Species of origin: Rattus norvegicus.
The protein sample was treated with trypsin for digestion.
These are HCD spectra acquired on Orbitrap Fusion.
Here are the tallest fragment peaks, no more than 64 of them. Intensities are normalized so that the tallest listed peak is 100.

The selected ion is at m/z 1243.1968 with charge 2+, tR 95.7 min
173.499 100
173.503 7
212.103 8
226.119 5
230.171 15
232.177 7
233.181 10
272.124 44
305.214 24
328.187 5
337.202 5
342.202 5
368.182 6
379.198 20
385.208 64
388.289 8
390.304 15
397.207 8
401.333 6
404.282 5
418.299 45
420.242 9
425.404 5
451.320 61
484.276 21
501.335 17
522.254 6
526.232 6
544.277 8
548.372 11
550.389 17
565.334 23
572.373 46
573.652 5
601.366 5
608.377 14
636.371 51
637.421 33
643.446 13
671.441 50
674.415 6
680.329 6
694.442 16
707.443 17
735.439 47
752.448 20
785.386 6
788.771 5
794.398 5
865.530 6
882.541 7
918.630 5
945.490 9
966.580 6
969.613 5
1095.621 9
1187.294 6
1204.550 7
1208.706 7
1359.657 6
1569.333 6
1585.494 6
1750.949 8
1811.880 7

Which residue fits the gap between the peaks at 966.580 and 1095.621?
The distance between the peaks is 129.041, which fits the residue mass of glutamate (E), 129.043.

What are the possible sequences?
[+304.2071]-LM[+15.9949]AVPNLSMLETIDSVK[+304.2071]
Reliability: confident, 99%
Could also be: none

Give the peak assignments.
cleaved tag 305.214, a1 390.304, b1 418.299, y1 451.320, b2-CH4SO 501.335, y2 550.389, b2 565.334, b3-CH4SO 572.373, a3 608.377, b3 636.371, y3 637.421, b4-CH4SO 671.441, a4 707.443, b4 735.439, y4 752.448, y5 865.530, b6-CH4SO 882.541, y6 966.580, y7 1095.621, y8 1208.706, y13 1750.949